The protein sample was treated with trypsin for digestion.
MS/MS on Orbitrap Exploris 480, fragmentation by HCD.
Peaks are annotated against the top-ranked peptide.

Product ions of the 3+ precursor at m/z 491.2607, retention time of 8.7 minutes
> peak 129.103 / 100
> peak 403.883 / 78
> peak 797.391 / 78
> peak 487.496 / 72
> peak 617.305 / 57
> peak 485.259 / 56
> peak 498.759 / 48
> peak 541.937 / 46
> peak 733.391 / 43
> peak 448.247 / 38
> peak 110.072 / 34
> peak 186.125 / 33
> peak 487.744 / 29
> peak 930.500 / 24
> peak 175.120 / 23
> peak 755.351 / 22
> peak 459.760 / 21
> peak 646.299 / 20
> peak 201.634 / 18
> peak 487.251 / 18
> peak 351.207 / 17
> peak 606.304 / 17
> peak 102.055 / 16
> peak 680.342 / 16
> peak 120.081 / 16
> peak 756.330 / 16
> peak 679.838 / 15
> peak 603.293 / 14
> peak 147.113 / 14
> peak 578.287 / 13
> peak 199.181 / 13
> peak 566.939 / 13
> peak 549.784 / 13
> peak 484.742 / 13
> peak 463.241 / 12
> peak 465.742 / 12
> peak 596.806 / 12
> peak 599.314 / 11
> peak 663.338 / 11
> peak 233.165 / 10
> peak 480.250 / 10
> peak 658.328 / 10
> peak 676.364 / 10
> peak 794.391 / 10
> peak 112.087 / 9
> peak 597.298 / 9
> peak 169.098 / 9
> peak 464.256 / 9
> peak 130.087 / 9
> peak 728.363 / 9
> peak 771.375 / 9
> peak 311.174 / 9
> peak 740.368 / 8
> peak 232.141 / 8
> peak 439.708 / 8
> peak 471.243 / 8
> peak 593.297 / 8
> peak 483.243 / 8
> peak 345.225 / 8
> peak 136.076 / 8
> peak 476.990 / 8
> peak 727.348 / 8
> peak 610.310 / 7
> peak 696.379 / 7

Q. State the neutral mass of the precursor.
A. By the relation M = (m/z − 1.00728) × 3, M is 1470.760 Da.

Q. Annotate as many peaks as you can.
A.
mz,ion
175.120,y(1)+ +R
345.225,y(3)+ +AV
696.379,y(6)+ +HVD
930.500,y(8)+ +PH
606.304,y(11)++ +GSH
679.838,y(12)++ +F
597.298,y(11)-H2O++
233.165,a(2)+
485.259,parent-H2O+++
110.072,immonium H
112.087,immonium R-NH3
120.081,immonium F
680.342,y(12)++ isotope

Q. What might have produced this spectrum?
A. IFGSHPHHVDAVR - very strong, 99%
Apparently also in the isolation window: GKGFEGM[Oxidation]IK [z=2] - y(1)+ 147.113, b(2)+ 186.125, y(4)+ 464.256, y(5)+ 593.297, y(6)+ 740.368, y(7)+ 797.391